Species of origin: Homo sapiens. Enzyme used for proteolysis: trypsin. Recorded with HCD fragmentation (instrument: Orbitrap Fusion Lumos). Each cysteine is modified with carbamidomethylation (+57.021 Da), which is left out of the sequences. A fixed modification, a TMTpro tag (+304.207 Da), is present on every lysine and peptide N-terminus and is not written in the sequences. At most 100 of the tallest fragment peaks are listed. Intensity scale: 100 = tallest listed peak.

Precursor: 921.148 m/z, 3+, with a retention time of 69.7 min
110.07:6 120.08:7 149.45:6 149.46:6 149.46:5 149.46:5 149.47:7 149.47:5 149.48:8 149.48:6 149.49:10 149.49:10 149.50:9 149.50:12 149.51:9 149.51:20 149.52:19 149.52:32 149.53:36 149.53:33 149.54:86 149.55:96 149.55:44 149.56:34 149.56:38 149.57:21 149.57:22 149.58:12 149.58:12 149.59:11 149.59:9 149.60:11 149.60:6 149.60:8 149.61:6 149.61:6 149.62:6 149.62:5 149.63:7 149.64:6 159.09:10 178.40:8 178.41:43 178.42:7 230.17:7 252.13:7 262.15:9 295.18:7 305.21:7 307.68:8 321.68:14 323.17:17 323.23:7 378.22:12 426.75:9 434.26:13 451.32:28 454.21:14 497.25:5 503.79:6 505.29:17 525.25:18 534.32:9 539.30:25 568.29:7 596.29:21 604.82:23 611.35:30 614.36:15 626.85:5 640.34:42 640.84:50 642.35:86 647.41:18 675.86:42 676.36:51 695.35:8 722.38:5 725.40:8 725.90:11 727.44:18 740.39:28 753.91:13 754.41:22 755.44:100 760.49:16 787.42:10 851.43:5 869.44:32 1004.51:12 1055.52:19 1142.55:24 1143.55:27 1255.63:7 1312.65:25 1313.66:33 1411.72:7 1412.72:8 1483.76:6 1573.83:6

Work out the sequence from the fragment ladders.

The precursor m/z of 921.148 at charge 3+ translates to a neutral mass of 2760.422 Da.

Reading the y ions from the C-terminus, with water plus a proton (19.018) as the start:
y1 451.32: +432.30 = K(+304.21)
y2 611.35: +160.03 = C(+57.02)
y3 740.39: +129.04 = E
y4 869.44: +129.05 = E
y5 1055.52: +186.08 = W
y6 1142.55: +87.03 = S
y7 1255.63: +113.08 = L/I
y8 1312.65: +57.02 = G
y9 1411.72: +99.07 = V
Beyond the last y ion, up to the whole peptide (MH+): 1349.71 = a gap of unknown composition

b fragments, read from the N-terminus, starting with one proton (1.007):
b1 434.26: +433.25 = E with the terminal +304.21
b2 505.29: +71.03 = A
b3 642.35: +137.06 = H
b4 755.44: +113.09 = L/I

b 755.44 plus y 1411.72 differs from the neutral mass plus two protons by 595.28 = a gap of unknown composition

Result: EAHL<gap 595.28>VGLSWEECK, incomplete where a mass is shown. Each L may be isoleucine.

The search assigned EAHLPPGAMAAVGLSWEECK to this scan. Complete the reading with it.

PPGAMAA accounts for the 595.28 gap (calc. 595.279).
Calculated mass 2760.422 Da; observed 2760.422 Da.

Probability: 99%
Assigned peaks: 110.07 immonium H | 159.09 immonium W | 252.13 int PPG | 305.21 whole tag | 321.68 b3 2+ | 323.17 int PPGA | 378.22 b4 2+ | 426.75 b5 2+ | 434.26 b1 | 451.32 y1 | 454.21 int PPGAM | 503.79 b7 2+ | 505.29 b2 | 525.25 int PPGAMA | 539.30 b8 2+ | 604.82 b9 2+ | 611.35 y2 | 614.36 a3 | 640.34 b10 2+ | 640.84 b10 2+ isotope | 642.35 b3 | 675.86 b11 2+ | 676.36 b11 2+ isotope | 722.38 y3-H2O | 725.40 b12 2+ | 725.90 b12 2+ isotope | 727.44 a4 | 740.39 y3 | 753.91 b13 2+ | 754.41 b13 2+ isotope | 755.44 b4 | 851.43 y4-H2O | 869.44 y4 | 1055.52 y5 | 1142.55 y6 | 1143.55 y6 isotope | 1255.63 y7 | 1312.65 y8 | 1313.66 y8 isotope | 1411.72 y9 | 1412.72 y9 isotope